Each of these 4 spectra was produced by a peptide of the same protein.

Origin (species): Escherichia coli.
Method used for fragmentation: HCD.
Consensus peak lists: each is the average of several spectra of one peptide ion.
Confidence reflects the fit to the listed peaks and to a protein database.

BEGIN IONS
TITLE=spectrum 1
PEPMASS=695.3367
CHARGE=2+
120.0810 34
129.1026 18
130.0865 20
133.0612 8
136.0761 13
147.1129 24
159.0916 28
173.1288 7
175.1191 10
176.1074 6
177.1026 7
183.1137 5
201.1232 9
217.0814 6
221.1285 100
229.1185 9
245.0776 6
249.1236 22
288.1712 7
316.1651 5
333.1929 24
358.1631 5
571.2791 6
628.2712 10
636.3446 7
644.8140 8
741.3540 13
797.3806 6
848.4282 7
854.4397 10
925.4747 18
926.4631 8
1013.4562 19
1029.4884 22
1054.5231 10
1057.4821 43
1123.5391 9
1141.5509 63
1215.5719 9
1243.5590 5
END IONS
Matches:
* TFSEAIISGEWK, carrying a sodium ion in place of a proton (+21.982 Da) at an undetermined site | firm, 99%
Fragment matches:
120.0810  Imm-F
129.1026  y1-H2O
130.0865  y1-NH3
147.1129  y1
159.0916  Imm-W
173.1288  internal IS-CO
183.1137  internal IS-H2O
201.1232  internal IS
217.0814  internal SE
221.1285  a2
249.1236  b2
316.1651  y2-NH3
333.1929  y2
571.2791  y10++
628.2712  y5
644.8140  y11++
741.3540  y6
854.4397  y7
925.4747  y8
926.4631  y8 iso1
1029.4884  a10
1054.5231  y9
1057.4821  b10
1123.5391  y10-H2O
1141.5509  y10
1215.5719  a11
1243.5590  b11

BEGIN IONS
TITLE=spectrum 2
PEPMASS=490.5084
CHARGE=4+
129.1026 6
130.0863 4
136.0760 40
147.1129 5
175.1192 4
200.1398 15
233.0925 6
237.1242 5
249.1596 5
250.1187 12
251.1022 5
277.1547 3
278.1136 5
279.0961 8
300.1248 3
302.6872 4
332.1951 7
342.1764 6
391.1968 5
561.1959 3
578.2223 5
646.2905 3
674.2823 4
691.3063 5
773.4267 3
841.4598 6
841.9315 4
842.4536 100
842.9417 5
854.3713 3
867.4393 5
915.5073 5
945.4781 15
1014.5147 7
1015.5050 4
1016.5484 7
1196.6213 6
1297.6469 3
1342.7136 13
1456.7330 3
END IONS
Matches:
* M(+15.99)KNINPTQTAAWQALQK | firm, 99%
Fragment matches:
129.1026  y1-H2O
130.0863  y1-NH3
147.1129  y1
342.1764  internal NIN
773.4267  y6
842.4536  y15++
842.9417  b15++
915.5073  y8
1016.5484  y9
1342.7136  y12
1456.7330  y13

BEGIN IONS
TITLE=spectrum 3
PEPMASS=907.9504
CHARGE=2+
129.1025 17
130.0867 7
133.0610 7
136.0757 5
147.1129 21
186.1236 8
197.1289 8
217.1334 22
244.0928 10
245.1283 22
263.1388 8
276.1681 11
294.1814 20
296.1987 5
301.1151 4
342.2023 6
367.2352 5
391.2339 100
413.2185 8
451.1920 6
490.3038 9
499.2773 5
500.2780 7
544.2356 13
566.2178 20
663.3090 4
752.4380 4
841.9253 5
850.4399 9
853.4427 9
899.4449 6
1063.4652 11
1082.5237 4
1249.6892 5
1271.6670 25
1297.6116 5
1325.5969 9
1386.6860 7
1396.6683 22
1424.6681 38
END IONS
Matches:
* DQGKDPATLDYVVPFK + a sodium ion in place of a proton (+21.982 Da) (site open) | firm, 99%
Fragment matches:
129.1025  y1-H2O
130.0867  y1-NH3
136.0757  Imm-Y
147.1129  y1
186.1236  internal GK
197.1289  internal VP
217.1334  internal PF-CO
244.0928  b2
245.1283  internal PF
263.1388  internal YV
276.1681  y2-H2O
294.1814  y2
296.1987  internal VVP
301.1151  b3
391.2339  y3
490.3038  y4
544.2356  b5
663.3090  b12++
752.4380  y6
841.9253  y15-NH3++
850.4399  y15++
899.4449  precursor-NH3++
1063.4652  b10
1271.6670  y11
1297.6116  a12
1325.5969  b12
1386.6860  y12
1396.6683  a13
1424.6681  b13

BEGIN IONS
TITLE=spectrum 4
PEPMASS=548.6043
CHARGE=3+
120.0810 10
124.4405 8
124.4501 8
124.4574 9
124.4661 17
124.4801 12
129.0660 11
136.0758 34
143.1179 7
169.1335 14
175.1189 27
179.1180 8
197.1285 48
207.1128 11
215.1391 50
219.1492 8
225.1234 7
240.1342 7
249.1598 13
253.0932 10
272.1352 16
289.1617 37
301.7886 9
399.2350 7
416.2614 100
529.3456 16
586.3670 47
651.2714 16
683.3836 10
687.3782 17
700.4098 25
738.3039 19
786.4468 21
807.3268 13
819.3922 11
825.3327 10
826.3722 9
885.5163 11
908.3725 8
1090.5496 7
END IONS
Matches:
* EISSHDSSTNGLI(+14.02)NR | firm, 99%
Fragment matches:
175.1189  y1
215.1391  a2
225.1234  b2-H2O
253.0932  internal HD
272.1352  y2-NH3
289.1617  y2
399.2350  y3-NH3
416.2614  y3
529.3456  y4
586.3670  y5
651.2714  b6-H2O
683.3836  y6-NH3
700.4098  y6
738.3039  b7-H2O
825.3327  b8-H2O
1090.5496  y10

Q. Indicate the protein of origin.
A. Glucose-6-phosphate isomerase (pgi, P0A6T1).

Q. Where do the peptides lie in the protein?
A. MKNINPTQTAAWQALQK (1-17), TFSEAIISGEWK (129-140), DQGKDPATLDYVVPFK (446-461), EISSHDSSTNGLINR (529-543).

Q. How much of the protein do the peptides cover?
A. Together they cover 60 out of 549 residues (11%).